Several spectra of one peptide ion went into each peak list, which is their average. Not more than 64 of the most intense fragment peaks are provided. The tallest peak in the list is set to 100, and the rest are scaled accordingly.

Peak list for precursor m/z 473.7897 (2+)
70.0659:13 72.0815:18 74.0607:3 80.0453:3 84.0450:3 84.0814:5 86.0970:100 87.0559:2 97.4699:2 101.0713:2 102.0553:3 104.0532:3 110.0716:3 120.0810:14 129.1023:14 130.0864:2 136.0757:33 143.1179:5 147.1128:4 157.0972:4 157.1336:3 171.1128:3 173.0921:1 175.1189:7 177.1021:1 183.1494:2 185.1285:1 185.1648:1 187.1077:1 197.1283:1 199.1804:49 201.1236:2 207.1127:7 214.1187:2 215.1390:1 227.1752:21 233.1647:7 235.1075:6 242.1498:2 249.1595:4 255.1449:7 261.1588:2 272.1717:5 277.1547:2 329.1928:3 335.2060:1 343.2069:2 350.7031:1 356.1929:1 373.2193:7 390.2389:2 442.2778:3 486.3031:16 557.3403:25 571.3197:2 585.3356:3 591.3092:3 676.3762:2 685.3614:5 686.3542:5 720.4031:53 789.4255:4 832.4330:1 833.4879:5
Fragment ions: 86.0970 = immonium L/I, 720.4031 = y6, 199.1804 = a2, 136.0757 = immonium Y, 557.3403 = y5, 227.1752 = b2, 486.3031 = y4, 70.0659 = immonium P, 255.1449 = y2-NH3, 373.2193 = y3, 175.1189 = y1, 207.1127 = internal YA-CO, 235.1075 = internal YA, 833.4879 = y7, 272.1717 = y2, 249.1595 = internal LY-CO, 74.0607 = immonium T, 157.1336 = internal AI-CO, 390.2389 = b3, 277.1547 = internal LY, 356.1929 = y3-NH3, 197.1283 = internal IT-H2O, 185.1285 = internal AI, 215.1390 = internal IT
Top candidate: LLYAITPR
Reliability: 99%
Modified residues: none | Chemical formula: C45H75N11O11 | Matched intensity: 72% | Bond coverage: 7 of 7

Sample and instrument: The sample derives from Escherichia coli. Fragmentation type: HCD.